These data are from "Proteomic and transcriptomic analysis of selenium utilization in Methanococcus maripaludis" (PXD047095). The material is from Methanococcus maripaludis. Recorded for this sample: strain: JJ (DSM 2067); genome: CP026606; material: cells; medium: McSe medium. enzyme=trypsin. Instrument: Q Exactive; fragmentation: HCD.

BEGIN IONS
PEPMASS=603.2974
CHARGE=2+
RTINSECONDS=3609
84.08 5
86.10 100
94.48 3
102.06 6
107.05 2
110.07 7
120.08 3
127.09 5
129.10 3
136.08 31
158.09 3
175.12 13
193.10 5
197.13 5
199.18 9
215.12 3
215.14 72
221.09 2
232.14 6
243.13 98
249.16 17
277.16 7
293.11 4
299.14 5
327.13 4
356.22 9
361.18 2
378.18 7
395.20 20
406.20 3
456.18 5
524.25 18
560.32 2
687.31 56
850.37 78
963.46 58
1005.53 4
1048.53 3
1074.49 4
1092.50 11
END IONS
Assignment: LEIYYEYGR (confidence 0.99)
PTMs: none
Mass error: +3.2 ppm
Intensity explained: 92%
Bond coverage: 8 of 8
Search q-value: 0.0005
From protein: Glutamate--tRNA ligase (gltX, A6VFU7)
Position in protein: 169-177
Species: Methanococcus maripaludis
Precursor neutral mass: 1204.580 Da
Residues whose order the peaks leave open: none
Identified fragments: 86.10 imm(L/I), 102.06 imm(E), 136.08 imm(Y), 158.09 y1-NH3, 175.12 y1, 193.10 internal YG-CO, 215.12 y2-NH3, 215.14 a2, 221.09 internal YG, 232.14 y2, 243.13 b2, 249.16 internal IY-CO, 277.16 internal IY, 293.11 internal YE, 299.14 internal YY-CO, 327.13 internal YY, 356.22 b3, 378.18 y3-NH3, 395.20 y3, 406.20 internal EIY, 456.18 internal YYE, 524.25 y4, 687.31 y5, 850.37 y6, 963.46 y7, 1074.49 y8-H2O, 1092.50 y8